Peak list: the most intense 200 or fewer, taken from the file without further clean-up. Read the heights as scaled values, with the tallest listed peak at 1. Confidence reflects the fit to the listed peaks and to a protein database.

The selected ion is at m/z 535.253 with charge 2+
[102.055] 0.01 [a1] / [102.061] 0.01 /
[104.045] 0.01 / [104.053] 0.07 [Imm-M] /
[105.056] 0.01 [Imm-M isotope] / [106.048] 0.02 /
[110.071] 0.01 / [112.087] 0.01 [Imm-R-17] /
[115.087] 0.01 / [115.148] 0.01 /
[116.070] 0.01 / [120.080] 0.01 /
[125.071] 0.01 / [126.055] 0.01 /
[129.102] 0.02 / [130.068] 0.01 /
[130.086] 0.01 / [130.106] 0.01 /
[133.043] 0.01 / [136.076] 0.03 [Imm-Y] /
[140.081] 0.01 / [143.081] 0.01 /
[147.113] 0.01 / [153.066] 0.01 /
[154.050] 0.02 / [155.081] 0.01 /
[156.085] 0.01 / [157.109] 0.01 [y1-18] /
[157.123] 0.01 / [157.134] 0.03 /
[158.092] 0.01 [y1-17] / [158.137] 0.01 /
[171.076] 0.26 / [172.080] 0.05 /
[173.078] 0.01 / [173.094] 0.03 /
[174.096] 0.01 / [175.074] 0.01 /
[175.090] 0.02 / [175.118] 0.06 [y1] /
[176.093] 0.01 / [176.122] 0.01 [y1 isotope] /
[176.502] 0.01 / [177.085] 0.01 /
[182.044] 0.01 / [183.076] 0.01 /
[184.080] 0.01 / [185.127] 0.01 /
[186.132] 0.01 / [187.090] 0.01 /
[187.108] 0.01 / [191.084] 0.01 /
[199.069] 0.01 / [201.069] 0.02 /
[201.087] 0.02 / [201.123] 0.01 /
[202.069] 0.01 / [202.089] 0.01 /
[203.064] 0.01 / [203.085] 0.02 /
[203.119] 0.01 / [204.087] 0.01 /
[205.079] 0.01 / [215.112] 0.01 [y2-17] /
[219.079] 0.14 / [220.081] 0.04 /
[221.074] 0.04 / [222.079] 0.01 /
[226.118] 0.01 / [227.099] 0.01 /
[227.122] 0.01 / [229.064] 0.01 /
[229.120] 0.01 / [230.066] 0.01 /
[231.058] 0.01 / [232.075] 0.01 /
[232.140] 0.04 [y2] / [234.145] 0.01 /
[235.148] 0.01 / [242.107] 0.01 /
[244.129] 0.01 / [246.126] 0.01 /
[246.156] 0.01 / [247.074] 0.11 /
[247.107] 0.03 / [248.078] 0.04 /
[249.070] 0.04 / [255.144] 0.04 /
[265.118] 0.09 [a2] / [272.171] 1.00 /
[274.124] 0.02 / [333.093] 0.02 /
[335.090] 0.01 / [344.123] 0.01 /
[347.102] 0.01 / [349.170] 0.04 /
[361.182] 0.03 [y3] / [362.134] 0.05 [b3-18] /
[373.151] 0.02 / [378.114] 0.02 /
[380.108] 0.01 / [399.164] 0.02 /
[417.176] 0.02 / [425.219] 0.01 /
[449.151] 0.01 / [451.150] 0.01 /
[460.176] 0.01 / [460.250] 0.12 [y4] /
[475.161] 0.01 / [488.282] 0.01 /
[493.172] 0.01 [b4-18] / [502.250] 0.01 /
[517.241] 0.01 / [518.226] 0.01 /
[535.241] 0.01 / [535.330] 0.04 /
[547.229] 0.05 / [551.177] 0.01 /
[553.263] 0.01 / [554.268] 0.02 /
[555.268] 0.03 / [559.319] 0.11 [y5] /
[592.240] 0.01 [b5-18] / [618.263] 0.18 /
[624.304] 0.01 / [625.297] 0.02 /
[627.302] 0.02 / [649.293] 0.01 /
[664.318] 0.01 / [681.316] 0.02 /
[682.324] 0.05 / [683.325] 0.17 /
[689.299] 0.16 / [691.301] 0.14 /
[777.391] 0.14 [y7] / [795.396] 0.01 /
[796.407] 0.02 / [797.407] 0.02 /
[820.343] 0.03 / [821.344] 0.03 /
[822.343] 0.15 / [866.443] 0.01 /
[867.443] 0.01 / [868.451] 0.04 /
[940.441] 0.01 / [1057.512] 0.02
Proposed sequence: EYSMVVEGR
Est. probability: 99%
Modified residues: none | Chemical formula: C45H72N12O16S | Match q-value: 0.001 | Neutral mass: 1068.491 Da

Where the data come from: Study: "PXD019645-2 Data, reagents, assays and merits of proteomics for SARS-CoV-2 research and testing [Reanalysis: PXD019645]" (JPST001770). Enzyme used for proteolysis: trypsin. Instrument = Orbitrap Fusion Lumos.